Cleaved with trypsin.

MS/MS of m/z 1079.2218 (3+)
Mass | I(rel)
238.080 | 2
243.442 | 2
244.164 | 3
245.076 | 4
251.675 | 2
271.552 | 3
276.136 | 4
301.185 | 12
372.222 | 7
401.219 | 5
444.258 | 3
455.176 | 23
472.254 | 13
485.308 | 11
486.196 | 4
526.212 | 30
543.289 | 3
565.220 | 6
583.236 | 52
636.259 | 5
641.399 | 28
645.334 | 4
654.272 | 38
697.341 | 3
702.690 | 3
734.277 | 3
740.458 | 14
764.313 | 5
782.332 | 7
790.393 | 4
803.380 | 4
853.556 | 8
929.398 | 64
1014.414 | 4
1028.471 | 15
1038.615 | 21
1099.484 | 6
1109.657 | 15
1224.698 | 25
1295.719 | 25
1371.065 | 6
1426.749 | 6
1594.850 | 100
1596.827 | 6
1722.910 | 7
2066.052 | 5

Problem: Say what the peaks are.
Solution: 244.164: y_2 +PK, 301.185: y_3 +G, 372.222: y_4 +A, 485.308: y_5 +L, 641.399: y_7 +GV, 740.458: y_8 +V, 853.556: y_9 +L, 1038.615: y_11 +GQ, 1109.657: y_12 +A, 1224.698: y_13 +D, 1295.719: y_14 +A, 1426.749: y_15 +M, 1594.850: y_17 +PA, 1722.910: y_19 +GA, 455.176: b_4, 526.212: b_5 +A, 583.236: b_6 +G, 654.272: b_7 +A, 782.332: b_8 +Q, 929.398: b_9 +F, 1028.471: b_10 +V, 1099.484: b_11 +A, 565.220: b_6-H2O, 636.259: b_7-H2O, 764.313: b_8-H2O, 245.076: int. ED, 401.219: int. PVFG, 472.254: int. PVFGA, 486.196: int. PAMAD

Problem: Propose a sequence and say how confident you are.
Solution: {"[Gln->pyro-Glu]-QVEDAGAQFVAAPVFGAPAMADAGQLVGVLAGPK": "99%"}